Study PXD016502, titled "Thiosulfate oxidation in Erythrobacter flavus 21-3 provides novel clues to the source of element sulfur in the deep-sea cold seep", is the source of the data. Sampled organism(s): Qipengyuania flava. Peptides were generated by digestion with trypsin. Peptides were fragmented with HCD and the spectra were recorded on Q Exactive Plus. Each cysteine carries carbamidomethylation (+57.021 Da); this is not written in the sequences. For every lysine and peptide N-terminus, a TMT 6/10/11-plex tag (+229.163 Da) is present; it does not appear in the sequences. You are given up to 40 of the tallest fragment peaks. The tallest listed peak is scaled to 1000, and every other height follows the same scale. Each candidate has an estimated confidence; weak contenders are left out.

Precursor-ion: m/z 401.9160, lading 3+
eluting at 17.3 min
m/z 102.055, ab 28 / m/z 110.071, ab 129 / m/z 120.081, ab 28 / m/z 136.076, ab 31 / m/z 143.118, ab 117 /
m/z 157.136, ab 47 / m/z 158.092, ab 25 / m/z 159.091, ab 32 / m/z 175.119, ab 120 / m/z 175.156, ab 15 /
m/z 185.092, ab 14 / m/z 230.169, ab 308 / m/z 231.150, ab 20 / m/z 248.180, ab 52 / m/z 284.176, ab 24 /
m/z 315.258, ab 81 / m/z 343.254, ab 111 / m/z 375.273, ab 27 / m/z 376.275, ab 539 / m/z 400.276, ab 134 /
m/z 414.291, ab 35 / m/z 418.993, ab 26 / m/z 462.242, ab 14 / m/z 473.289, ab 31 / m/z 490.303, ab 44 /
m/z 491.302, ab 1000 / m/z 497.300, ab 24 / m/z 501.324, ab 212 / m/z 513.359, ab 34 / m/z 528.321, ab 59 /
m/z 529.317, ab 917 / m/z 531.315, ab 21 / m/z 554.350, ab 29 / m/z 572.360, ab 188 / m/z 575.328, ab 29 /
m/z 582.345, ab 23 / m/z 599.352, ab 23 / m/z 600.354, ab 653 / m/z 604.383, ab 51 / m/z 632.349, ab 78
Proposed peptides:
1. IGEAIDK	0.99
Calculated mass: 1202.7276 Da
Error: -1.2 ppm
Backbone bonds with an ion: 6 of 6
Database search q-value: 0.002
Stretches of unproven order: none
Annotated peaks: 102.06: immonium E | 230.17: cleaved tag | 315.26: a1 | 343.25: b1 | 376.28: y1 | 400.28: b2 | 473.29: y2-18 | 491.30: y2 | 501.32: a3 | 529.32: b3 | 572.36: a4 | 582.35: b4-18 | 600.35: b4 | 604.38: y3